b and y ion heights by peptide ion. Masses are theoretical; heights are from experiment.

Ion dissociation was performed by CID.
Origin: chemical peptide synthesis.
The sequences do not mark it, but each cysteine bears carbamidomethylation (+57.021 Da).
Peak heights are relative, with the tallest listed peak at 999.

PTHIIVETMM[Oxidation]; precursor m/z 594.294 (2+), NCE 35
166.053 ... 1 (y1) / 199.108 ... 3 (b2) / 297.094 ... 111 (y2) / 331.205 ... 5 (b6²⁺) / 336.167 ... 24 (b3) / 395.727 ... 3 (b7²⁺) / 398.141 ... 184 (y3) / 446.250 ... 75 (b8²⁺)
449.251 ... 109 (b4) / 495.243 ... 1 (y8²⁺) / 511.771 ... 57 (b9²⁺) / 527.184 ... 630 (y4) / 562.335 ... 377 (b5) / 626.252 ... 259 (y5) / 661.403 ... 999 (b6) / 739.336 ... 81 (y6)
790.446 ... 283 (b7) / 852.421 ... 15 (y7) / 891.493 ... 155 (b8) / 989.479 ... 3 (y8) / 1022.534 ... 234 (b9) / 1090.527 ... 1 (y9)

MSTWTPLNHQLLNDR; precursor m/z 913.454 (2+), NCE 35
290.146 ... 6 (y2) / 320.127 ... 9 (b3) / 404.189 ... 39 (y3) / 448.241 ... 7 (y7²⁺) / 505.262 ... 17 (y8²⁺) / 506.207 ... 8 (b4) / 517.273 ... 67 (y4) / 534.750 ... 2 (b9²⁺)
561.804 ... 10 (y9²⁺) / 598.779 ... 3 (b10²⁺) / 607.254 ... 22 (b5) / 610.331 ... 230 (y10²⁺) / 630.357 ... 109 (y5) / 655.322 ... 1 (b11²⁺) / 660.855 ... 120 (y11²⁺) / 704.307 ... 4 (b6)
753.894 ... 73 (y12²⁺) / 758.416 ... 109 (y6) / 768.885 ... 4 (b13²⁺) / 804.418 ... 70 (y13²⁺) / 817.391 ... 12 (b7) / 826.398 ... 6 (b14²⁺) / 847.934 ... 33 (y14²⁺) / 895.474 ... 324 (y7)
931.434 ... 8 (b8) / 1009.517 ... 135 (y8) / 1068.493 ... 49 (b9) / 1122.601 ... 45 (y9) / 1196.552 ... 46 (b10) / 1219.654 ... 999 (y10) / 1309.636 ... 42 (b11) / 1320.702 ... 161 (y11)
1422.720 ... 39 (b12) / 1506.781 ... 18 (y12) / 1536.763 ... 15 (b13) / 1607.829 ... 4 (y13) / 1651.790 ... 65 (b14) / 1694.861 ... 1 (y14)

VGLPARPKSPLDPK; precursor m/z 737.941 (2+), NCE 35
244.166 ... 195 (y2) / 270.181 ... 4 (b3) / 346.216 ... 1 (b7²⁺) / 359.193 ... 5 (y3) / 367.234 ... 2 (b4) / 410.264 ... 2 (b8²⁺) / 438.271 ... 3 (b5) / 441.258 ... 4 (y8²⁺)
502.306 ... 3 (b10²⁺) / 519.309 ... 2 (y9²⁺) / 558.848 ... 6 (b11²⁺) / 569.329 ... 31 (y5) / 594.372 ... 44 (b6) / 603.354 ... 42 (y11²⁺) / 616.362 ... 458 (b12²⁺) / 656.361 ... 36 (y6)
659.896 ... 9 (y12²⁺) / 688.406 ... 8 (y13²⁺) / 691.425 ... 5 (b7) / 784.456 ... 2 (y7) / 819.520 ... 34 (b8) / 881.509 ... 14 (y8) / 906.552 ... 36 (b9) / 1003.605 ... 3 (b10)
1037.610 ... 4 (y9) / 1108.647 ... 3 (y10) / 1116.689 ... 35 (b11) / 1205.700 ... 12 (y11) / 1231.716 ... 999 (b12) / 1318.784 ... 1 (y12) / 1328.769 ... 4 (b13)

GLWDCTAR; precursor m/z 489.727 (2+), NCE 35
171.113 ... 47 (b2) / 175.119 ... 28 (y1) / 246.156 ... 30 (y2) / 254.121 ... 3 (y4²⁺) / 311.634 ... 7 (y5²⁺) / 347.204 ... 38 (y3) / 357.192 ... 86 (b3) / 404.674 ... 999 (y6²⁺)
461.216 ... 29 (y7²⁺) / 472.219 ... 109 (b4) / 507.234 ... 101 (y4) / 622.261 ... 256 (y5) / 632.250 ... 22 (b5) / 733.297 ... 22 (b6) / 804.334 ... 19 (b7) / 808.341 ... 275 (y6)

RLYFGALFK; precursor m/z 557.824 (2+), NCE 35
239.655 ... 1 (y4²⁺) / 270.192 ... 4 (b2) / 294.181 ... 311 (y2) / 319.176 ... 3 (b5²⁺) / 354.695 ... 17 (b6²⁺) / 407.265 ... 72 (y3) / 411.237 ... 6 (b7²⁺) / 423.231 ... 1 (y7²⁺)
433.256 ... 29 (b3) / 478.302 ... 19 (y4) / 479.773 ... 2 (y8²⁺) / 484.771 ... 9 (b8²⁺) / 535.324 ... 44 (y5) / 580.324 ... 27 (b4) / 637.346 ... 54 (b5) / 682.392 ... 28 (y6)
708.383 ... 365 (b6) / 821.467 ... 999 (b7) / 845.456 ... 22 (y7) / 958.540 ... 42 (y8) / 968.535 ... 591 (b8)

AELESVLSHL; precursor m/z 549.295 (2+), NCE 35
201.087 ... 453 (b2) / 269.161 ... 244 (y2) / 314.171 ... 238 (b3) / 328.192 ... 1 (y6²⁺) / 356.193 ... 520 (y3) / 392.714 ... 6 (y7²⁺) / 443.214 ... 368 (b4) / 449.256 ... 400 (y8²⁺)
469.277 ... 920 (y4) / 483.748 ... 999 (b9²⁺) / 513.777 ... 45 (y9²⁺) / 530.246 ... 130 (b5) / 568.345 ... 250 (y5) / 629.314 ... 316 (b6) / 655.377 ... 840 (y6) / 742.398 ... 255 (b7)
784.420 ... 611 (y7) / 829.430 ... 148 (b8) / 897.504 ... 988 (y8) / 966.489 ... 268 (b9) / 1026.547 ... 5 (y9)

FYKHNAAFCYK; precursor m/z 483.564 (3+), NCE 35
147.113 ... 13 (y1) / 155.592 ... 1 (y2²⁺) / 220.121 ... 1 (b3²⁺) / 288.650 ... 29 (b4²⁺) / 309.141 ... 73 (y4²⁺) / 310.176 ... 54 (y2) / 311.139 ... 184 (b2) / 344.660 ... 25 (y5²⁺)
345.672 ... 275 (b5²⁺) / 380.178 ... 44 (y6²⁺) / 381.190 ... 832 (b6²⁺) / 416.709 ... 354 (b7²⁺) / 437.200 ... 55 (y7²⁺) / 439.234 ... 25 (b3) / 470.207 ... 120 (y3) / 490.243 ... 8 (b8²⁺)
505.729 ... 282 (y8²⁺) / 569.777 ... 631 (y9²⁺) / 570.258 ... 474 (b9²⁺) / 576.293 ... 72 (b4) / 617.275 ... 735 (y4) / 651.308 ... 685 (y10²⁺) / 651.790 ... 685 (b10²⁺) / 688.312 ... 999 (y5)
690.336 ... 90 (b5) / 759.349 ... 169 (y6) / 761.373 ... 29 (b6) / 832.410 ... 19 (b7) / 873.392 ... 67 (y7) / 979.478 ... 7 (b8) / 1010.451 ... 56 (y8) / 1138.546 ... 1 (y9)
1139.509 ... 3 (b9)

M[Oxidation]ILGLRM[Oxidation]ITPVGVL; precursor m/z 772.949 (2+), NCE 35
231.170 ... 1 (y2) / 261.127 ... 6 (b2) / 288.192 ... 6 (y3) / 374.211 ... 12 (b3) / 387.260 ... 2 (y4) / 424.230 ... 1 (b7²⁺) / 431.232 ... 5 (b4) / 480.772 ... 4 (b8²⁺)
484.313 ... 229 (y5) / 501.294 ... 1 (y9²⁺) / 531.296 ... 23 (b9²⁺) / 544.316 ... 13 (b5) / 557.836 ... 8 (y10²⁺) / 579.822 ... 28 (b10²⁺) / 585.361 ... 91 (y6) / 586.347 ... 26 (y11²⁺)
629.357 ... 149 (b11²⁺) / 642.889 ... 21 (y12²⁺) / 657.867 ... 300 (b12²⁺) / 698.445 ... 78 (y7) / 700.417 ... 20 (b6) / 707.401 ... 999 (b13²⁺) / 845.480 ... 8 (y8) / 847.453 ... 11 (b7)
960.537 ... 129 (b8) / 1001.581 ... 24 (y9) / 1061.585 ... 420 (b9) / 1114.665 ... 5 (y10) / 1158.637 ... 2 (b10) / 1171.687 ... 27 (y11) / 1257.706 ... 42 (b11) / 1284.771 ... 13 (y12)
1314.727 ... 14 (b12) / 1397.855 ... 1 (y13) / 1413.796 ... 1 (b13)

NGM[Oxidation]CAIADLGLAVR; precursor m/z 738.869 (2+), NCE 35
274.187 ... 101 (y2) / 319.107 ... 81 (b3) / 345.224 ... 213 (y3) / 372.224 ... 67 (y7²⁺) / 458.309 ... 249 (y4) / 464.285 ... 23 (y9²⁺) / 479.138 ... 29 (b4) / 499.803 ... 4 (y10²⁺)
515.330 ... 422 (y5) / 550.175 ... 116 (b5) / 628.414 ... 299 (y6) / 653.336 ... 231 (y12²⁺) / 663.259 ... 235 (b6) / 681.847 ... 156 (y13²⁺) / 734.296 ... 3 (b7) / 743.441 ... 70 (y7)
814.478 ... 999 (y8) / 849.323 ... 98 (b8) / 927.562 ... 534 (y9) / 962.407 ... 158 (b9) / 998.599 ... 215 (y10) / 1019.428 ... 75 (b10) / 1132.513 ... 109 (b11) / 1158.630 ... 252 (y11)
1203.550 ... 90 (b12) / 1302.618 ... 163 (b13) / 1305.665 ... 3 (y12) / 1362.687 ... 8 (y13)

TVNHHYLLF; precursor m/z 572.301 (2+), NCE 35
166.086 ... 14 (y1) / 201.123 ... 7 (b2) / 279.170 ... 110 (y2) / 295.146 ... 2 (b5²⁺) / 315.166 ... 2 (b3) / 346.692 ... 2 (y5²⁺) / 376.677 ... 41 (b6²⁺) / 392.254 ... 7 (y3)
415.221 ... 5 (y6²⁺) / 433.219 ... 367 (b7²⁺) / 452.225 ... 6 (b4) / 472.243 ... 48 (y7²⁺) / 489.761 ... 999 (b8²⁺) / 521.777 ... 9 (y8²⁺) / 555.318 ... 31 (y4) / 589.284 ... 28 (b5)
692.377 ... 12 (y5) / 752.347 ... 59 (b6) / 829.436 ... 11 (y6) / 865.432 ... 225 (b7) / 943.478 ... 41 (y7) / 978.516 ... 44 (b8)

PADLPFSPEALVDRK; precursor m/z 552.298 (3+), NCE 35
169.097 ... 17 (b2) / 259.158 ... 3 (y4²⁺) / 284.124 ... 171 (b3) / 303.214 ... 92 (y2) / 315.700 ... 6 (y5²⁺) / 351.219 ... 24 (y6²⁺) / 397.208 ... 138 (b4) / 418.241 ... 36 (y3)
464.267 ... 176 (y8²⁺) / 494.261 ... 18 (b5) / 507.783 ... 70 (y9²⁺) / 517.309 ... 76 (y4) / 581.317 ... 23 (y10²⁺) / 629.843 ... 999 (y11²⁺) / 630.393 ... 999 (y5) / 641.329 ... 30 (b6)
686.385 ... 168 (y12²⁺) / 701.430 ... 53 (y6) / 728.361 ... 53 (b7) / 743.899 ... 314 (y13²⁺) / 754.891 ... 17 (b14²⁺) / 779.417 ... 220 (y14²⁺) / 825.414 ... 1 (b8) / 830.473 ... 12 (y7)
927.526 ... 48 (y8) / 954.457 ... 22 (b9) / 1014.558 ... 20 (y9) / 1025.494 ... 26 (b10) / 1138.578 ... 8 (b11) / 1161.626 ... 3 (y10) / 1237.646 ... 1 (b12) / 1258.679 ... 3 (y11)
1352.673 ... 2 (b13)

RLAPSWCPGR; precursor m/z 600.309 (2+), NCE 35
175.119 ... 56 (y1) / 232.140 ... 12 (y2) / 263.161 ... 1 (b5²⁺) / 270.192 ... 63 (b2) / 329.193 ... 201 (y3) / 341.230 ... 146 (b3) / 356.200 ... 22 (b6²⁺) / 430.198 ... 119 (y7²⁺)
436.216 ... 13 (b7²⁺) / 438.282 ... 22 (b4) / 465.716 ... 33 (y8²⁺) / 484.742 ... 8 (b8²⁺) / 489.224 ... 110 (y4) / 513.253 ... 21 (b9²⁺) / 522.258 ... 9 (y9²⁺) / 525.314 ... 119 (b5)
675.303 ... 111 (y5) / 711.394 ... 277 (b6) / 762.335 ... 72 (y6) / 859.388 ... 561 (y7) / 871.424 ... 999 (b7) / 930.425 ... 528 (y8) / 968.477 ... 8 (b8) / 1025.499 ... 323 (b9)
1043.509 ... 684 (y9)

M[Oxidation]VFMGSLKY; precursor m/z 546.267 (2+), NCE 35
182.081 ... 423 (y1) / 247.111 ... 248 (b2) / 284.160 ... 8 (y5²⁺) / 310.176 ... 189 (y2) / 394.180 ... 432 (b3) / 423.215 ... 110 (y7²⁺) / 423.260 ... 110 (y3) / 455.730 ... 319 (b8²⁺)
510.292 ... 115 (y4) / 525.220 ... 199 (b4) / 567.314 ... 429 (y5) / 582.241 ... 55 (b5) / 669.273 ... 249 (b6) / 698.354 ... 437 (y6) / 782.358 ... 498 (b7) / 845.423 ... 999 (y7)
910.453 ... 460 (b8) / 944.491 ... 32 (y8)

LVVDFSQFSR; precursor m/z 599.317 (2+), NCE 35
175.119 ... 13 (y1) / 213.160 ... 260 (b2) / 262.151 ... 78 (y2) / 312.228 ... 96 (b3) / 312.659 ... 96 (y5²⁺) / 386.193 ... 22 (y6²⁺) / 409.219 ... 165 (y3) / 427.255 ... 97 (b4)
443.706 ... 3 (y7²⁺) / 493.241 ... 396 (y8²⁺) / 537.278 ... 126 (y4) / 542.775 ... 34 (y9²⁺) / 574.324 ... 128 (b5) / 624.310 ... 380 (y5) / 661.356 ... 42 (b6) / 771.378 ... 304 (y6)
789.414 ... 61 (b7) / 886.405 ... 506 (y7) / 936.483 ... 53 (b8) / 985.474 ... 999 (y8) / 1023.515 ... 33 (b9) / 1084.542 ... 17 (y9)